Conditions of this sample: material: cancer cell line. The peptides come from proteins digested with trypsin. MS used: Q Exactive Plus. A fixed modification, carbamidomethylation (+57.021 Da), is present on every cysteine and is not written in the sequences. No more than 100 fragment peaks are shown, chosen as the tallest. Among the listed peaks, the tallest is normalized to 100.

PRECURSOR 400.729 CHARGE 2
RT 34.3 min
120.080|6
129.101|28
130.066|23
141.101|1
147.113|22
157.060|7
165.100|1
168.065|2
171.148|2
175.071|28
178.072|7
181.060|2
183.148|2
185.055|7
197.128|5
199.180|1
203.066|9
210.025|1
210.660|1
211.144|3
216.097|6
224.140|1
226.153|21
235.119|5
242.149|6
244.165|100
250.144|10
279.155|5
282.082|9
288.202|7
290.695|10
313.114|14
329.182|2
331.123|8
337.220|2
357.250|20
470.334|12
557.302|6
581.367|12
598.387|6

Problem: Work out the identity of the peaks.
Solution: {"y1 +K": 147.113, "y2 +P": 244.165, "y3 +L": 357.250, "y4 +I": 470.334, "y5 +Q": 598.387, "b2 +DS": 203.066, "b3 +Q": 331.123, "y1-H2O": 129.101, "y2-H2O": 226.153, "y5-NH3": 581.367, "b2-H2O": 185.055, "b3-H2O": 313.114, "a2": 175.071, "int. LP-CO": 183.148, "int. LP": 211.144, "int. SQ": 216.097, "int. QI": 242.149, "int. SQI": 329.182}

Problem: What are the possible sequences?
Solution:
1. DSQILPK (confidence 99%)

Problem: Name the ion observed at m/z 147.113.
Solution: The ion observed at m/z 147.113 is y1. It represents the last residue (K), charge 1+.

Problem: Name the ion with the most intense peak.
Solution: That's y2 at m/z 244.165, in other words the last 2 residues (PK), charge 1+.

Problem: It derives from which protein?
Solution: Large ribosomal subunit protein eL6 (RPL6, Q02878), residues 254 to 260.

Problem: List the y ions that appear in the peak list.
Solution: y1, y2, y3, y4 and y5.